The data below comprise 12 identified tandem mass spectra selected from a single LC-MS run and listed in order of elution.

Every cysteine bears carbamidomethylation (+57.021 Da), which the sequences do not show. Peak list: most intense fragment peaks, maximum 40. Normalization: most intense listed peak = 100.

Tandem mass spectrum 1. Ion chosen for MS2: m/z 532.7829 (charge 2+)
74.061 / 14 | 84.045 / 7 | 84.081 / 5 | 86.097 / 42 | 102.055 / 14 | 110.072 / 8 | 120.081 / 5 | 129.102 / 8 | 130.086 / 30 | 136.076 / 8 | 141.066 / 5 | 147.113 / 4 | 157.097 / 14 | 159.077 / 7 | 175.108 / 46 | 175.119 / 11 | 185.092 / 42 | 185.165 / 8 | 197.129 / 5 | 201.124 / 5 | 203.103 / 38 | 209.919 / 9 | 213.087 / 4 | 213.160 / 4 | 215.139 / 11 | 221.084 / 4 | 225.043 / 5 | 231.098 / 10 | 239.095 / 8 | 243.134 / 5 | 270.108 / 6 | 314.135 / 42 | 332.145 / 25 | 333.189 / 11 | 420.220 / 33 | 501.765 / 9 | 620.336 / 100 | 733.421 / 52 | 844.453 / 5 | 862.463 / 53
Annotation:
mz,ion
175.119,y1
333.189,y3
420.220,y4
620.336,y6
733.421,y7
862.463,y8
203.103,b2
332.145,b3
844.453,y8-H2O
185.092,b2-H2O
314.135,b3-H2O
74.061,a1
175.108,a2
141.066,GT-H2O internal
159.077,GT internal
201.124,IS internal
213.087,TE-H2O internal
215.139,EI-CO internal
231.098,TE internal
243.134,EI internal
84.045,imm. E-H2O
86.097,imm. L/I
102.055,imm. E
Ranked matches:
1. TTEISLSGTR 0.99

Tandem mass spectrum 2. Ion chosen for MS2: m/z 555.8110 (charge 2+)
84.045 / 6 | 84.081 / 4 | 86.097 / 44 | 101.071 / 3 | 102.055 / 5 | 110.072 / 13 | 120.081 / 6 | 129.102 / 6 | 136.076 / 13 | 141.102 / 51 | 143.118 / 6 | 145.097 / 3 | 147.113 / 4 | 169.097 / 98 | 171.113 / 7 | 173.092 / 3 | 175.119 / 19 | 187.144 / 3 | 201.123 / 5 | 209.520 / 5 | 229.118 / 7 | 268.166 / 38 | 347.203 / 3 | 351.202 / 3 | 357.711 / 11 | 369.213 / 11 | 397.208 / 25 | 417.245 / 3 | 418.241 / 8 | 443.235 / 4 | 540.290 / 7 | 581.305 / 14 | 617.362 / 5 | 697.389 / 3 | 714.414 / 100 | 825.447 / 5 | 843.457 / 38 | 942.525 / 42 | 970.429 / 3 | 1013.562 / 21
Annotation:
mz,ion
175.119,y1
417.245,y3
617.362,y5
714.414,y6
357.711,y6(2+)
843.457,y7
942.525,y8
1013.562,y9
169.097,b2
268.166,b3
397.208,b4
697.389,y6-NH3
825.447,y7-H2O
141.102,a2
369.213,a4
143.118,AV-CO internal
171.113,AV internal
201.123,SL internal
229.118,VE internal
84.045,imm. E-H2O
86.097,imm. L/I
102.055,imm. E
Ranked matches:
1. PAVEPSLIER 0.99

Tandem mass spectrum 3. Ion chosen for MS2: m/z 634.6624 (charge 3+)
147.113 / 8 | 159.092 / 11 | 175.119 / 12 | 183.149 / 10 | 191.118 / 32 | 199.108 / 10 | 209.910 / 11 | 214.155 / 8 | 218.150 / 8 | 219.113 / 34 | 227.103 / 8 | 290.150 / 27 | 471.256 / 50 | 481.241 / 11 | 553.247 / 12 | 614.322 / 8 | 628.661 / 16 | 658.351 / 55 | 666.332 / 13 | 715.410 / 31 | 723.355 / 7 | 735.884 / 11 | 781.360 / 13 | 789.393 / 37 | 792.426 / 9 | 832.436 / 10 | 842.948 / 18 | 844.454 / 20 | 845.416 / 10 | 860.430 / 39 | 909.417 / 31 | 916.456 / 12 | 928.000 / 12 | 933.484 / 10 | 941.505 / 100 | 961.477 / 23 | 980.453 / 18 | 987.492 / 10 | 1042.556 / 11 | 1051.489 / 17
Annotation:
mz,ion
175.119,y1
715.410,y6
844.454,y7
941.505,y8
471.256,y8(2+)
1042.556,y9
658.351,b6
789.393,b7
860.430,b8
961.477,b9
481.241,b9(2+)
832.436,a8
933.484,a9
628.661,precursor-H2O(3+)
199.108,TP internal
227.103,PE internal
Ranked matches:
1. RSVTVDMATPEGQELIR 0.90

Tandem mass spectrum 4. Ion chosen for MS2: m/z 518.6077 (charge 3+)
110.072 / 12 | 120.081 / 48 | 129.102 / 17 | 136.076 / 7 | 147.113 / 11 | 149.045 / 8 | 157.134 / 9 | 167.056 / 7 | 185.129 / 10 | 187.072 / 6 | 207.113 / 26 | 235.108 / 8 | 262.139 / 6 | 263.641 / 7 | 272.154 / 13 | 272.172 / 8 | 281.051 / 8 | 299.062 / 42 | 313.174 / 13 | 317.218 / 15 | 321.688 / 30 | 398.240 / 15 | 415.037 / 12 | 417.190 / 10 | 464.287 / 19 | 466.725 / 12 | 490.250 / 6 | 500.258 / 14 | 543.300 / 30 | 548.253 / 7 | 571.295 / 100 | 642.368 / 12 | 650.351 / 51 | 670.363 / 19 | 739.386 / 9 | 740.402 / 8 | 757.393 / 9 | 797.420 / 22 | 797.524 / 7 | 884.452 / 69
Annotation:
mz,ion
147.113,y1
317.218,y3
464.287,y4
650.351,y6
797.420,y7
884.452,y8
500.258,b5
571.295,b6
670.363,b7
757.393,b8
129.102,y1-H2O
739.386,b8-H2O
543.300,a6
642.368,a7
187.072,GE internal
207.113,SF-CO internal
235.108,SF internal
120.081,imm. F
Ranked matches:
1. ATRGNAVSFGEFGLK 0.99

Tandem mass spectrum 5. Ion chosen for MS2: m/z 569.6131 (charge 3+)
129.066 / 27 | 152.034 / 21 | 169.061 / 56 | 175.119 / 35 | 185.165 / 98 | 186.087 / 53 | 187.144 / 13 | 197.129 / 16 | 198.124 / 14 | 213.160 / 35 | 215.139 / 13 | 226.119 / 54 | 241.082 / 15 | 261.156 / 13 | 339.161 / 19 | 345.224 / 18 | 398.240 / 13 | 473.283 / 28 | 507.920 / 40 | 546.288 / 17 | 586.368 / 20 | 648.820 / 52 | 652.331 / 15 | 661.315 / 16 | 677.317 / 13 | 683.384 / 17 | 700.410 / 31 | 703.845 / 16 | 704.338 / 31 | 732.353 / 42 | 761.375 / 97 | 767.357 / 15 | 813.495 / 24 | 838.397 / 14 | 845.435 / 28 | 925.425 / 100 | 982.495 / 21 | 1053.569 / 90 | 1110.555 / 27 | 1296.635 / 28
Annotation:
mz,ion
175.119,y1
546.288,y4
661.315,y5
732.353,y6
845.435,y7
982.495,y8
1110.555,y10
1296.635,y11
648.820,y11(2+)
761.375,y13(2+)
507.920,y13(3+)
186.087,b2
703.845,y12-H2O(2+)
704.338,y12-NH3(2+)
169.061,b2-NH3
677.317,PQWGAH internal
Ranked matches:
1. GQPQWGAHLADELER 0.99

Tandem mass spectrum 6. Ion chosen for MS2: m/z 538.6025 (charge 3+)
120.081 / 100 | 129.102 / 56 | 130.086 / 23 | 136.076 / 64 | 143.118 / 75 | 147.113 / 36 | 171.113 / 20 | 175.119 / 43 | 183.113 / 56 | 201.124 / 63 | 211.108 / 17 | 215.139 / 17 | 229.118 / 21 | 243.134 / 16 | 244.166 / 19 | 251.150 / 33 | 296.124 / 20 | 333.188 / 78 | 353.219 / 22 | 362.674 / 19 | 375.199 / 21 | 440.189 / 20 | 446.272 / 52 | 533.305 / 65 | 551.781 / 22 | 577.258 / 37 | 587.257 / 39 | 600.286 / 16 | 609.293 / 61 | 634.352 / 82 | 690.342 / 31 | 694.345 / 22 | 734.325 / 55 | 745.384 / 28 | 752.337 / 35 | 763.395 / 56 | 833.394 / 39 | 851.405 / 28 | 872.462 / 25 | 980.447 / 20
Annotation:
mz,ion
175.119,y1
333.188,y3
446.272,y4
533.305,y5
634.352,y6
763.395,y7
752.337,b6
851.405,b7
980.447,b8
745.384,y7-H2O
440.189,b4-H2O
587.257,b5-H2O
734.325,b6-H2O
833.394,b7-H2O
143.118,LG-CO internal
171.113,LG internal
183.113,SL-H2O internal
201.124,SL internal
211.108,VE-H2O internal
229.118,VE internal
120.081,imm. F
Ranked matches:
1. EDGRFFVETSLGTR 0.99

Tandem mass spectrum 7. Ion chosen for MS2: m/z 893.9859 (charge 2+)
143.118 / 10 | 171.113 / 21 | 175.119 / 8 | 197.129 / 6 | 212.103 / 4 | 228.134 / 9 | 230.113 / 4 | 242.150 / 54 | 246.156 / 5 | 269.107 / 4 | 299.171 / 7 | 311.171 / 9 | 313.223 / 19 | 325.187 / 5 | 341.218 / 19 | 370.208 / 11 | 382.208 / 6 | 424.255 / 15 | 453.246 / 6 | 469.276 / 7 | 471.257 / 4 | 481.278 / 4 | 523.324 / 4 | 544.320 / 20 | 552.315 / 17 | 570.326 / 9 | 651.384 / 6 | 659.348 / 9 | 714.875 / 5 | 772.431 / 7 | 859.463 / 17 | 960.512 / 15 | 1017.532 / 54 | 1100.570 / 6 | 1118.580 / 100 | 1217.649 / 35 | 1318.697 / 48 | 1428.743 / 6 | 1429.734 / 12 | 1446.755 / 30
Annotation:
mz,ion
175.119,y1
246.156,y2
544.320,y5
659.348,y6
772.431,y7
859.463,y8
960.512,y9
1017.532,y10
1118.580,y11
1217.649,y12
1318.697,y13
1446.755,y14
171.113,b2
242.150,b3
341.218,b4
469.276,b5
570.326,b6
1428.743,b15
1100.570,y11-H2O
1429.734,y14-NH3
714.875,y14-H2O(2+)
552.315,b6-H2O
651.384,b7-H2O
143.118,a2
313.223,a4
212.103,QT-H2O internal
228.134,VQ internal
230.113,QT internal
299.171,AVQ internal
370.208,AAVQ internal
Ranked matches:
1. VAAVQTVTGTSLDANLAR 0.99

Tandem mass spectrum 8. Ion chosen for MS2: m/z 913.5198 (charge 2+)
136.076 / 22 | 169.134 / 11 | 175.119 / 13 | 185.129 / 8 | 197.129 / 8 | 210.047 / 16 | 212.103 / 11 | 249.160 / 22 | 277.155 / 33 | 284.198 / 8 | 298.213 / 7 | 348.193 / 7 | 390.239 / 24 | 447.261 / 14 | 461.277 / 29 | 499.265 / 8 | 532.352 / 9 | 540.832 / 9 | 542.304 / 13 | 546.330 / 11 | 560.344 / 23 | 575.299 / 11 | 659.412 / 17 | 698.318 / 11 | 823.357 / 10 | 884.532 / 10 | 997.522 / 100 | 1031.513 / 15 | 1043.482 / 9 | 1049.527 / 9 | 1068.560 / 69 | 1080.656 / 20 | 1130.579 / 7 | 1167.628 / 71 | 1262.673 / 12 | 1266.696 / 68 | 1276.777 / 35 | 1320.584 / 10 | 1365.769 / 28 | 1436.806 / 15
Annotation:
mz,ion
175.119,y1
997.522,y8
499.265,y8(2+)
1068.560,y9
1167.628,y10
1266.696,y11
1365.769,y12
1436.806,y13
277.155,b2
390.239,b3
461.277,b4
560.344,b5
659.412,b6
249.160,a2
532.352,a5
185.129,LA internal
284.198,LAV internal
298.213,LLA internal
136.076,imm. Y
Ranked matches:
1. YLLAVVVAPHEQALFR 0.99

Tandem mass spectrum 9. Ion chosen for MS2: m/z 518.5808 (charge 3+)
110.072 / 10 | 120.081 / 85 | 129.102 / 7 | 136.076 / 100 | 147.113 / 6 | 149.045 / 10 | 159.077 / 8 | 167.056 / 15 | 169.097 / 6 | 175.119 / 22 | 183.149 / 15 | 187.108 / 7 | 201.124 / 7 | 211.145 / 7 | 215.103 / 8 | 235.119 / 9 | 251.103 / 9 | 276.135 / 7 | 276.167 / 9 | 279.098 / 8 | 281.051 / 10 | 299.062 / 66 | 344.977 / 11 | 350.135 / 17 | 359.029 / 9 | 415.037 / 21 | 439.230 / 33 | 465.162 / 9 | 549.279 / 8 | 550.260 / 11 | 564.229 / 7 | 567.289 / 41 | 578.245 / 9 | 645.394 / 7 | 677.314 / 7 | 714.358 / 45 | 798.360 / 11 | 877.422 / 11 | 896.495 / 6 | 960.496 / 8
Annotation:
mz,ion
175.119,y1
276.167,y2
439.230,y3
567.289,y4
714.358,y5
877.422,y6
215.103,b2
564.229,b5
677.314,b6
549.279,y4-H2O
550.260,y4-NH3
187.108,a2
251.103,DY-CO internal
276.135,FQ internal
279.098,DY internal
350.135,DYA internal
465.162,DYAD internal
120.081,imm. F
136.076,imm. Y
Ranked matches:
1. VDYADLYFQYTR 0.99

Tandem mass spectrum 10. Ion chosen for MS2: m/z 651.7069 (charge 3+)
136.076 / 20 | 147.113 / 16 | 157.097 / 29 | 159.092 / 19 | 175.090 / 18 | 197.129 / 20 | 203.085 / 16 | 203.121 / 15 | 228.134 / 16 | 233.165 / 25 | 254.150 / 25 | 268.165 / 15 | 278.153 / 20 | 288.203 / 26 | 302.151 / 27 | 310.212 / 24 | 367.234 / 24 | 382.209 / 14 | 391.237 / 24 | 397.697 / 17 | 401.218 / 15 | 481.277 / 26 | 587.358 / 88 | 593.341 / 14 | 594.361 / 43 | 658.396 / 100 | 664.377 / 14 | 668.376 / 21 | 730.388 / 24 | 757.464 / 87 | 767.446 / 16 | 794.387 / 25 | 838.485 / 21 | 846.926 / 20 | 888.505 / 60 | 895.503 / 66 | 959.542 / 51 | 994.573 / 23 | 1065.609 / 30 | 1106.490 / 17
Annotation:
mz,ion
147.113,y1
278.153,y2
391.237,y3
587.358,y5
658.396,y6
757.464,y7
888.505,y8
959.542,y9
157.097,b2
228.134,b3
382.209,b5
481.277,b6
594.361,b7
838.485,b9
895.503,b10
994.573,b11
1065.609,b12
175.090,AM-CO internal
197.129,PV internal
203.085,AM internal
254.150,PGV internal
268.165,VAP internal
302.151,PFG internal
310.212,VLP internal
367.234,PGVL internal
401.218,PFGV internal
Ranked matches:
1. VGAPGVLPFGVAMVAPVIMK 0.99

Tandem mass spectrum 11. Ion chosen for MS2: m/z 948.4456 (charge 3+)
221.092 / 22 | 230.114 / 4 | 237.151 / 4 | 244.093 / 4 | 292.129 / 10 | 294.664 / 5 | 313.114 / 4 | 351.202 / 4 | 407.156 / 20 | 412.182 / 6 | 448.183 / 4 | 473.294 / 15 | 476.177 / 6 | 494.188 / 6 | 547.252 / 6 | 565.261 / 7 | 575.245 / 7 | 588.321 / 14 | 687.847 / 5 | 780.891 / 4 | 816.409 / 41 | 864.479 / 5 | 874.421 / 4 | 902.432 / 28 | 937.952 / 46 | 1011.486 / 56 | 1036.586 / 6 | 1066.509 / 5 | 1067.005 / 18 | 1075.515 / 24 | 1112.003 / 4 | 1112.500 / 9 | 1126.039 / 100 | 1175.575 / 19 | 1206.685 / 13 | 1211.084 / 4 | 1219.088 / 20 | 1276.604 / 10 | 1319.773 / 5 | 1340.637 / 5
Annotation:
mz,ion
473.294,y4
237.151,y4(2+)
588.321,y5
294.664,y5(2+)
687.847,y12(2+)
780.891,y13(2+)
816.409,y14(2+)
902.432,y16(2+)
937.952,y17(2+)
1011.486,y18(2+)
1075.515,y19(2+)
1126.039,y20(2+)
1175.575,y21(2+)
1219.088,y22(2+)
1276.604,y23(2+)
1340.637,y25(2+)
221.092,b2
292.129,b3
407.156,b4
494.188,b5
1066.509,y19-H2O(2+)
1067.005,y19-NH3(2+)
476.177,b5-H2O
575.245,b6-H2O
230.114,TQ internal
244.093,GAD internal
Ranked matches:
1. YGADSVTQFAGDAWGAWMLLDDAARR 0.99

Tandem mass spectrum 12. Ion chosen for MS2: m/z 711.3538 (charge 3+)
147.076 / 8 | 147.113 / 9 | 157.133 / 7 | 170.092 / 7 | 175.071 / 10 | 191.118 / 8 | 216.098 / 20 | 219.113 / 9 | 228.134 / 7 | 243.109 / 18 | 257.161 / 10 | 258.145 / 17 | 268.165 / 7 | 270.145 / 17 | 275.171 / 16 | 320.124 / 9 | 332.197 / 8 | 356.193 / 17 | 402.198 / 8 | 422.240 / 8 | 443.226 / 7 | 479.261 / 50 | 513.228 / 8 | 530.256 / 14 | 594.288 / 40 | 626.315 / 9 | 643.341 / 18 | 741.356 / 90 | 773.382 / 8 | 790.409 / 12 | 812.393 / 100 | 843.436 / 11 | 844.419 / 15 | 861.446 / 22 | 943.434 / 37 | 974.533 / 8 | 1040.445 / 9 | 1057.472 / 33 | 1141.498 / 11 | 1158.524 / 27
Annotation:
mz,ion
147.113,y1
275.171,y2
422.240,y3
479.261,y4
594.288,y5
741.356,y6
812.393,y7
943.434,y8
1057.472,y9
1158.524,y10
175.071,b2
402.198,b4
530.256,b5
643.341,b6
790.409,b7
861.446,b8
974.533,b9
257.161,y2-H2O
258.145,y2-NH3
1040.445,y9-NH3
1141.498,y10-NH3
270.145,b3-H2O
513.228,b5-NH3
626.315,b6-NH3
773.382,b7-NH3
843.436,b8-H2O
844.419,b8-NH3
147.076,a2
191.118,FA-CO internal
216.098,TN internal
219.113,FA internal
228.134,LN internal
243.109,NQ internal
320.124,FDG internal
332.197,LFA internal
356.193,LNQ internal
443.226,SLNQ internal
Ranked matches:
1. SSLNQLFALTNMAFDGFQK 0.99

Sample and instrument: Organism of origin: Cupriavidus necator H16. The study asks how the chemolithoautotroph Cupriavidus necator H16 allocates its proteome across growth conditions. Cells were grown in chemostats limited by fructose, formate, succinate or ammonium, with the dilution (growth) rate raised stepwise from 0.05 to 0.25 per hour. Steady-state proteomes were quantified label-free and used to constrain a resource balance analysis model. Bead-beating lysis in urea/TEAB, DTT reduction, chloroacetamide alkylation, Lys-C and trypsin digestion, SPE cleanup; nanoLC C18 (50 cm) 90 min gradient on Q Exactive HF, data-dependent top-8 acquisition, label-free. The sample: strain: H16 (DSM 428); genome: GCA_000009285.2; material: whole cells; setting: chemostat steady state; medium: minimal medium, ammonium limitation (fructose carbon source); dilution rate: 0.20 per hour. Proteolysis was carried out with trypsin. Tandem mass spectra were obtained on Q Exactive HF by means of HCD fragmentation.